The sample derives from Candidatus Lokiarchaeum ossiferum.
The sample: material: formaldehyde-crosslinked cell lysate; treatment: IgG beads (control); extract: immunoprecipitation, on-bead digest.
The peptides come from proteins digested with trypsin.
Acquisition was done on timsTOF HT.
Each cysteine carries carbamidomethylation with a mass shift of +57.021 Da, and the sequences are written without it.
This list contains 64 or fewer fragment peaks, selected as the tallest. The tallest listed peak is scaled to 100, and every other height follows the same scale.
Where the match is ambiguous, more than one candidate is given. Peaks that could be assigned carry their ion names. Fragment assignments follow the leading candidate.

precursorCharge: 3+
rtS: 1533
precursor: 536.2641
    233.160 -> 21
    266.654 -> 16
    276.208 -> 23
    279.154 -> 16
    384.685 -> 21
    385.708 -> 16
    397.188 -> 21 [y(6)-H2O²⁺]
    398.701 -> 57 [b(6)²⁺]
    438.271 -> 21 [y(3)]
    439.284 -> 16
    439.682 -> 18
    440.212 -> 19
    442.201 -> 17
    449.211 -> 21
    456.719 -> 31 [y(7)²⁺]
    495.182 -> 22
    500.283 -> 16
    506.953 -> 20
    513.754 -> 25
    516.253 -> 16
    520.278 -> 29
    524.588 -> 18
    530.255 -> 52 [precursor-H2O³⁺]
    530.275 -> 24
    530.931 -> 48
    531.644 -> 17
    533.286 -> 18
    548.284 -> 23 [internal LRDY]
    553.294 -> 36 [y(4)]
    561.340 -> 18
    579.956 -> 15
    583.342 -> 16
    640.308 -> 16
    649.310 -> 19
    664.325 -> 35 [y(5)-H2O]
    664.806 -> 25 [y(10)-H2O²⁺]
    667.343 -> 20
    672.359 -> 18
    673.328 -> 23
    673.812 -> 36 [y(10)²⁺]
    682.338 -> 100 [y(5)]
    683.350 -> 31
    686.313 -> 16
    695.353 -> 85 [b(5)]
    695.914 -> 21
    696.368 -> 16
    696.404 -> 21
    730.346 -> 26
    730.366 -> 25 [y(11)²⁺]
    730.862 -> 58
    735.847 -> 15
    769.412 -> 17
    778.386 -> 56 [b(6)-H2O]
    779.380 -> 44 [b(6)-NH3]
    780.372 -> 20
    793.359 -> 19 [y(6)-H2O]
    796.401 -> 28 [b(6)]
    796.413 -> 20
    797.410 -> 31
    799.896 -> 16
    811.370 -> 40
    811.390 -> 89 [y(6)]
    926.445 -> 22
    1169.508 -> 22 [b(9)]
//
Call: FLRDYTEEDYKK
Est. probability: 0.99
Close rivals: -
Mods: none
Chemical formula: C73H107N17O24
Calculated monoisotopic mass: 1605.7675 Da
Bonds covered: 7 of 11
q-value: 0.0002